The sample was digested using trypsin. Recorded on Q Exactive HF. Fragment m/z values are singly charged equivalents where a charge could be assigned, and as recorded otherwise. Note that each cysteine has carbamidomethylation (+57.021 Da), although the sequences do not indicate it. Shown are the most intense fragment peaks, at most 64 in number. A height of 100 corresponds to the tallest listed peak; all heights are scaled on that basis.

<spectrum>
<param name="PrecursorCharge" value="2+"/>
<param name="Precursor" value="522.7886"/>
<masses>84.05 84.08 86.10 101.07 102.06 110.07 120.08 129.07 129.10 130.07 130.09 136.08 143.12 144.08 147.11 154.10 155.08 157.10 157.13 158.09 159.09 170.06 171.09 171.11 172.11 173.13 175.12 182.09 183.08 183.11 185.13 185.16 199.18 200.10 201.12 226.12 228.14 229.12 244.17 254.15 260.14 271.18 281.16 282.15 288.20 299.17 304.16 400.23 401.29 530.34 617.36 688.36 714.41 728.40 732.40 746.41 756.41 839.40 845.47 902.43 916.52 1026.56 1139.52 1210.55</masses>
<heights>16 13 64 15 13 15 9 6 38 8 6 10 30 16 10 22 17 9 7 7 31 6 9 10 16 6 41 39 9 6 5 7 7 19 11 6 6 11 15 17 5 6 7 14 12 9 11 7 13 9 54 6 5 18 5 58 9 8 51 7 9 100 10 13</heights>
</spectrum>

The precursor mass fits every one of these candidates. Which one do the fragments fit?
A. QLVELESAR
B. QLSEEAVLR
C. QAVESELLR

C. The counts of b and y ions that match are 2 for A, 3 for B and 10 for C.

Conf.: 99%
Ions assigned:
175.12: y1+
288.20: y2+
401.29: y3+
530.34: y4+
617.36: y5+
746.41: y6+
845.47: y7+
916.52: y8+
200.10: b2+
299.17: b3+
158.09: y1-NH3+
728.40: y6-H2O+
182.09: b2-H2O+
183.08: b2-NH3+
281.16: b3-H2O+
282.15: b3-NH3+
101.07: a1+
172.11: a2+
271.18: a3+
143.12: internal-AV-CO
171.11: internal-AV
201.12: internal-VE-CO
229.12: internal-VE
84.05: imm. E-H2O
86.10: imm. L/I
102.06: imm. E